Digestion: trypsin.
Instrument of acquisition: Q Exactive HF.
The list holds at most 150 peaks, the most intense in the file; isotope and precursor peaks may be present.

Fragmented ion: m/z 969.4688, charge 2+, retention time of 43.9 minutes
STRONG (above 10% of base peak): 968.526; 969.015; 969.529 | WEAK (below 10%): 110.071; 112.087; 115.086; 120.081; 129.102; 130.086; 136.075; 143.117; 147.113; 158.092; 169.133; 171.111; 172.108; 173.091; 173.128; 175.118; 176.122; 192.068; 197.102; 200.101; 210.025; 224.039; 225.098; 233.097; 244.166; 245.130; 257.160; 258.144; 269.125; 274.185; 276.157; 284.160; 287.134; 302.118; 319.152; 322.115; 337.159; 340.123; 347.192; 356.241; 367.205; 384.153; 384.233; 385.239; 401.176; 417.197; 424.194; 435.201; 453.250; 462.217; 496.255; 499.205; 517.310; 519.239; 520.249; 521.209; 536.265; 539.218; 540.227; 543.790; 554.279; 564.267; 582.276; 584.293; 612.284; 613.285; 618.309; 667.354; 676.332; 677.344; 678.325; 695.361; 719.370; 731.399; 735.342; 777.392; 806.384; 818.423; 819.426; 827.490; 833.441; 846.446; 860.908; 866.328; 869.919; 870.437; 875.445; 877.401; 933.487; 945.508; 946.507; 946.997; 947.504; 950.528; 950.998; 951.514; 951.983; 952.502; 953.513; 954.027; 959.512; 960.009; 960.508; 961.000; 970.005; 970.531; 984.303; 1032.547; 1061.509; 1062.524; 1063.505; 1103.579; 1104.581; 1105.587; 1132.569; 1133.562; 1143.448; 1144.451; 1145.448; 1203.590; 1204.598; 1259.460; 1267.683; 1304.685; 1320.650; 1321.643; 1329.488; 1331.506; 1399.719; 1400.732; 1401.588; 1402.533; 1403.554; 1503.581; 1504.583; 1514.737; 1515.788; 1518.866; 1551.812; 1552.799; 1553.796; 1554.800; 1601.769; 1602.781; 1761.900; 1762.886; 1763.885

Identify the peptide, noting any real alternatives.
AQHSDPVAAWGSIVGDAEK
Match confidence: firm

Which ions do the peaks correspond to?
H immonium 110.07
y1-H2O 129.10
y1-NH3 130.09
y1 147.11
a2 172.11
b2 200.10
y2-H2O 258.14
y2 276.16
b3-H2O 319.15
internal HSD-H2O 322.12
b3 337.16
internal HSD 340.12
y3 347.19
b4 424.19
y4 462.22
y5 519.24
b5-H2O 521.21
b5 539.22
y6 618.31
y7 731.40
b7 735.34
b8 806.38
y8 818.42
y8 isotope 819.43
y17-H2O++ 860.91
y17++ 869.92
y9 875.45
b9 877.40
y10 1061.51
b10 1063.51
y11 1132.57
y12 1203.59
y12 isotope 1204.60
b13 1320.65
b13 isotope 1321.64
y14 1399.72
y14 isotope 1400.73
y15 1514.74
y16 1601.77
y16 isotope 1602.78